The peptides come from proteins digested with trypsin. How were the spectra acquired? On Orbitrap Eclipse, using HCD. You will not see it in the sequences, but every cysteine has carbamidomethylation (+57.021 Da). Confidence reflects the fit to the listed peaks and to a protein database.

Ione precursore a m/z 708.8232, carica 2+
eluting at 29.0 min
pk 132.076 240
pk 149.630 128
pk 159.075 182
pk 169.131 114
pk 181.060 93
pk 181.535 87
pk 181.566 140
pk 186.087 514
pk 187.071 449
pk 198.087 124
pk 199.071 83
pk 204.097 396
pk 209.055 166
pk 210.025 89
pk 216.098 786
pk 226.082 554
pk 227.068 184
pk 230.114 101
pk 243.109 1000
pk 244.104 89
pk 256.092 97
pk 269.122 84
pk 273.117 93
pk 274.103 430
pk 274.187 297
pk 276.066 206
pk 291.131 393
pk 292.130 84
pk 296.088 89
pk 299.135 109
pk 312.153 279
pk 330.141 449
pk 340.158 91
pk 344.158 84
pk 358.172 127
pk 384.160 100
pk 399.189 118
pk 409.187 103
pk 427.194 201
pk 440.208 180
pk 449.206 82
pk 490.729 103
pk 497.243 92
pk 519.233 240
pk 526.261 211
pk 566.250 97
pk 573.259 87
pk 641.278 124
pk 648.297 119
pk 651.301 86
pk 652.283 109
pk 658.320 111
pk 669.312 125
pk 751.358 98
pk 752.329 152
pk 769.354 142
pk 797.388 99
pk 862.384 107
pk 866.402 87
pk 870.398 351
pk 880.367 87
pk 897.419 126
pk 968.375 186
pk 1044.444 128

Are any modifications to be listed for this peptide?
No, there is none to report.

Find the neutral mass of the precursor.
The calculation (m/z − 1.00728) × 2 returns 1415.632 Da.

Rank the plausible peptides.
NQSPVDQGATGASQG
Confidence: secure, 99%

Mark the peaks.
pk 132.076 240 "n/a"
pk 149.630 128 "n/a"
pk 159.075 182 "internal-TG"
pk 169.131 114 "n/a"
pk 181.060 93 "n/a"
pk 181.535 87 "n/a"
pk 181.566 140 "n/a"
pk 186.087 514 "y2-H2O"
pk 187.071 449 "y2-NH3"
pk 198.087 124 "internal-QS-H2O"
pk 199.071 83 "n/a"
pk 204.097 396 "y2"
pk 209.055 166 "n/a"
pk 210.025 89 "n/a"
pk 216.098 786 "internal-QS"
pk 226.082 554 "b2-NH3"
pk 227.068 184 "n/a"
pk 230.114 101 "internal-GAT"
pk 243.109 1000 "b2"
pk 244.104 89 "n/a"
pk 256.092 97 "n/a"
pk 269.122 84 "n/a"
pk 273.117 93 "y3-H2O"
pk 274.103 430 "y3-NH3"
pk 274.187 297 "n/a"
pk 276.066 206 "n/a"
pk 291.131 393 "y3"
pk 292.130 84 "n/a"
pk 296.088 89 "n/a"
pk 299.135 109 "n/a"
pk 312.153 279 "n/a"
pk 330.141 449 "b3"
pk 340.158 91 "n/a"
pk 344.158 84 "y4-H2O"
pk 358.172 127 "internal-QGAT"
pk 384.160 100 "n/a"
pk 399.189 118 "internal-SPVD"
pk 409.187 103 "b4-H2O"
pk 427.194 201 "b4"
pk 440.208 180 "n/a"
pk 449.206 82 "n/a"
pk 490.729 103 "n/a"
pk 497.243 92 "n/a"
pk 519.233 240 "n/a"
pk 526.261 211 "b5"
pk 566.250 97 "n/a"
pk 573.259 87 "y7-H2O"
pk 641.278 124 "b6"
pk 648.297 119 "y8"
pk 651.301 86 "n/a"
pk 652.283 109 "n/a"
pk 658.320 111 "n/a"
pk 669.312 125 "n/a"
pk 751.358 98 "n/a"
pk 752.329 152 "b7-NH3"
pk 769.354 142 "b7"
pk 797.388 99 "n/a"
pk 862.384 107 "n/a"
pk 866.402 87 "n/a"
pk 870.398 351 "n/a"
pk 880.367 87 "b9-NH3"
pk 897.419 126 "b9"
pk 968.375 186 "n/a"
pk 1044.444 128 "n/a"

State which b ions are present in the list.
b2, b3, b4, b5, b6, b7 and b9.